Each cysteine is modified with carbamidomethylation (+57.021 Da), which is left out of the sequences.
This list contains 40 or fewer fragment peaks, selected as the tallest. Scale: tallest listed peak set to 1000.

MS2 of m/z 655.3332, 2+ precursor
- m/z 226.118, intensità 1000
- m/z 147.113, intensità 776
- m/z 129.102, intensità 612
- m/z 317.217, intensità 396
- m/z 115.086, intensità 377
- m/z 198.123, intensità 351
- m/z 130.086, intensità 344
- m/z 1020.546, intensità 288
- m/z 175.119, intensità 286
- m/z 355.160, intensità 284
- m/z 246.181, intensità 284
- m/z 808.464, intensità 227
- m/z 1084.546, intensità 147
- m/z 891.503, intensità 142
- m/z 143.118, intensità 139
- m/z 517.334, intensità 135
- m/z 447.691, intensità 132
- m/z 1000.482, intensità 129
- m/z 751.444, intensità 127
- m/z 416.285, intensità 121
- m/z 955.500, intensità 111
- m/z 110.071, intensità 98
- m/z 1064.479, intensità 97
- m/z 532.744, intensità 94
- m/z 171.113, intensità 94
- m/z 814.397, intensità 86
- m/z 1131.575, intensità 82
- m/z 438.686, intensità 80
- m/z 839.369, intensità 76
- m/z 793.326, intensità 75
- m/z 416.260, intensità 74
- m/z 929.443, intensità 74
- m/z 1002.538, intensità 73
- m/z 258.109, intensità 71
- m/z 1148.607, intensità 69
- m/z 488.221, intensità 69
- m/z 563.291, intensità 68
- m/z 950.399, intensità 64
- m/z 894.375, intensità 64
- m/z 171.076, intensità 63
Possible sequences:
* PQEM[Oxidation]GPHTVAVK (confident)
PTMs: oxidation on M4
Bonds covered: 9 of 11
Protein: Filamin-C (FLNC, Q14315)
Residues: 2280-2291
Neutral mass: 1308.652 Da
Order taken from the database: P1-Q2, P6-H7
Ion assignments:
- m/z 226.118, intensità 1000 b2
- m/z 147.113, intensità 776 y1
- m/z 129.102, intensità 612 y1-H2O
- m/z 317.217, intensità 396 y3
- m/z 115.086, intensità 377 none
- m/z 198.123, intensità 351 a2
- m/z 130.086, intensità 344 y1-NH3
- m/z 1020.546, intensità 288 y10-CH4SO
- m/z 175.119, intensità 286 none
- m/z 355.160, intensità 284 b3
- m/z 246.181, intensità 284 y2
- m/z 808.464, intensità 227 y8
- m/z 1084.546, intensità 147 y10
- m/z 891.503, intensità 142 y9-CH4SO
- m/z 143.118, intensità 139 internal VA-CO
- m/z 517.334, intensità 135 y5
- m/z 447.691, intensità 132 b8++
- m/z 1000.482, intensità 129 b10-CH4SO
- m/z 751.444, intensità 127 y7
- m/z 416.285, intensità 121 y4
- m/z 955.500, intensità 111 y9
- m/z 110.071, intensità 98 imm(H)
- m/z 1064.479, intensità 97 b10
- m/z 532.744, intensità 94 b10++
- m/z 171.113, intensità 94 internal VA
- m/z 814.397, intensità 86 none
- m/z 1131.575, intensità 82 none
- m/z 438.686, intensità 80 b8-H2O++
- m/z 839.369, intensità 76 none
- m/z 793.326, intensità 75 b7
- m/z 416.260, intensità 74 none
- m/z 929.443, intensità 74 b9-CH4SO
- m/z 1002.538, intensità 73 none
- m/z 258.109, intensità 71 internal QE
- m/z 1148.607, intensità 69 y11-CH4SO
- m/z 488.221, intensità 69 b9-H2O++
- m/z 563.291, intensità 68 none
- m/z 950.399, intensità 64 none
- m/z 894.375, intensità 64 b8
- m/z 171.076, intensità 63 none

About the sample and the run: The biological source of the sample is Homo sapiens. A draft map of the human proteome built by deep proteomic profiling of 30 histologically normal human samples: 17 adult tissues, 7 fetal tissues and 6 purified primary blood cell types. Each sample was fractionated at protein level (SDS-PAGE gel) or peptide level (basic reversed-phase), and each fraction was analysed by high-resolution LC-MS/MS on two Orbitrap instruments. The peptide ions were fragmented by HCD.